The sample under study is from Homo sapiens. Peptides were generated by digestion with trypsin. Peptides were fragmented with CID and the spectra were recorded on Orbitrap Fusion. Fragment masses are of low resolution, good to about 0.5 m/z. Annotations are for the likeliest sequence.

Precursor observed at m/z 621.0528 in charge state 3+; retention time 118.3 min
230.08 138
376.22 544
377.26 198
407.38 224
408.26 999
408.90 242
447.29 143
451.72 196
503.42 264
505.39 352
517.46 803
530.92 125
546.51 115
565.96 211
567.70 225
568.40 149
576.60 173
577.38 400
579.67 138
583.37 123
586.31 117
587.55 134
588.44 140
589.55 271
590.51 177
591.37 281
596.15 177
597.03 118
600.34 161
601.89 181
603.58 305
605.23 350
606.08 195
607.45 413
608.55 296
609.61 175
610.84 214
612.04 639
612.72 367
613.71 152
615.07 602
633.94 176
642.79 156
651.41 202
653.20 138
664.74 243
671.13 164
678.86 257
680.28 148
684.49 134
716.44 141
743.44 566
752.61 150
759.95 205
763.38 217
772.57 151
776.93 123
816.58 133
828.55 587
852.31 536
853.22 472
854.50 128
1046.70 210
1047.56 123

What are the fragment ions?
376.22 -> y1, 505.39 -> y2, 828.55 -> y5, 1046.70 -> y7, 759.95 -> y9++, 408.26 -> b3++, 517.46 -> b5++, 565.96 -> b6++, 678.86 -> b8++, 743.44 -> b9++, 615.07 -> precursor-H2O+++, 377.26 -> y1 M+1, 1047.56 -> y7 M+1

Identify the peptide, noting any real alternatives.
(tmt)-IK(tmt)DSMPLLEK(tmt)
Estimated confidence: 0.99